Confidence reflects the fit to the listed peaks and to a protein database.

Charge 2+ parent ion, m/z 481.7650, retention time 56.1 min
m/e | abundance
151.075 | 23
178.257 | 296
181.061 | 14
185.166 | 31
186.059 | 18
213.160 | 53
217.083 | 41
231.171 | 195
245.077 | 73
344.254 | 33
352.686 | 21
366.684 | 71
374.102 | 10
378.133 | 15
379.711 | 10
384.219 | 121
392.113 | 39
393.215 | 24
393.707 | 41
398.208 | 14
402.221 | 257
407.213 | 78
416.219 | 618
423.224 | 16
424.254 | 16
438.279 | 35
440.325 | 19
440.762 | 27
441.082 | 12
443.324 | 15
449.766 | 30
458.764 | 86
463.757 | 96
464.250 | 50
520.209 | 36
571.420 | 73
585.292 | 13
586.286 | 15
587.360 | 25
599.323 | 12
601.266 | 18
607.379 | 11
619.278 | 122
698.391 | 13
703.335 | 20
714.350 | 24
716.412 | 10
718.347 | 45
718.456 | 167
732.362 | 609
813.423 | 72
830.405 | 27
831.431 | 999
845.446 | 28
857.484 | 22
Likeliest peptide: DEM[Oxidation]KVLVL [99%]
Mods: oxidation on M3
Calculated mass: 961.5154 Da
Mass error: +0.0 ppm
Explained intensity: 70%
Cleavages seen: 7 of 7
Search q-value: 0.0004
Source protein: Spectrin beta chain, non-erythrocytic 1 (SPTBN1, Q01082)
Matched peaks:
m/z 831.431: b7
m/z 416.219: b7^2
m/z 732.362: b6
m/z 231.171: y2
m/z 718.456: y6
m/z 619.278: b5
m/z 407.213: b7-18^2
m/z 571.420: y5
m/z 245.077: b2
m/z 813.423: b7-18
m/z 366.684: b6^2
m/z 213.160: y2-18
m/z 217.083: a2
m/z 392.113: b3
m/z 520.209: b4
m/z 344.254: y3
m/z 449.766: prec-64^2
m/z 714.350: b6-18
m/z 440.325: internal KVLV
m/z 601.266: b5-18
m/z 424.254: y7^2
m/z 443.324: y4
m/z 374.102: b3-18

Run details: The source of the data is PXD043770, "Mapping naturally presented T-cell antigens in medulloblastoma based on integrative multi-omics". Sample origin: Homo sapiens. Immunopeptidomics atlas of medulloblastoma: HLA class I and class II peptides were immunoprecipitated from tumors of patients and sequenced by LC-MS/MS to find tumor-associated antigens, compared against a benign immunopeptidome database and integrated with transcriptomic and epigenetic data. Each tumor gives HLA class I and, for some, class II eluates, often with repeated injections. The experiment did not involve protease digestion of the sample. How were the spectra acquired? On Orbitrap Fusion Lumos, using CID.